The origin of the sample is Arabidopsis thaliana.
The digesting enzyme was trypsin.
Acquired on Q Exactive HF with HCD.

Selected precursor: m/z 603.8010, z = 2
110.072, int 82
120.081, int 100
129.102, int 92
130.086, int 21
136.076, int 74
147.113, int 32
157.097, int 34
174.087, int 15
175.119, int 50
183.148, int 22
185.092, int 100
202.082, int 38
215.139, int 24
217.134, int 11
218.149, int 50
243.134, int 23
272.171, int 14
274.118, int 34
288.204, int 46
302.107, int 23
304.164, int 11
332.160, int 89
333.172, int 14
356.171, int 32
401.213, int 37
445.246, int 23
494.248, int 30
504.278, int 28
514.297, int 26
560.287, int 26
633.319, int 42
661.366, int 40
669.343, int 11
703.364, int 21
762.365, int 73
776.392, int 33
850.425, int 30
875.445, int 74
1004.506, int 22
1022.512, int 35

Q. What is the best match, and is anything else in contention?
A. SPFLEHGYTR [confident, 99%]

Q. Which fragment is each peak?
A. 110.072 (immonium H), 120.081 (immonium F), 136.076 (immonium Y), 157.097 (a2), 175.119 (y1), 185.092 (b2), 215.139 (int. LE-CO), 243.134 (int. LE), 304.164 (a3), 332.160 (b3), 356.171 (b6(2+)), 445.246 (b4), 560.287 (y9(2+)), 633.319 (y5), 762.365 (y6), 875.445 (y7), 1004.506 (y8-H2O), 1022.512 (y8)

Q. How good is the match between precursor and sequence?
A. +3.7 ppm, based on a calculated m/z of 603.7987.

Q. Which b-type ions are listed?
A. b2, b3, b4 and b6.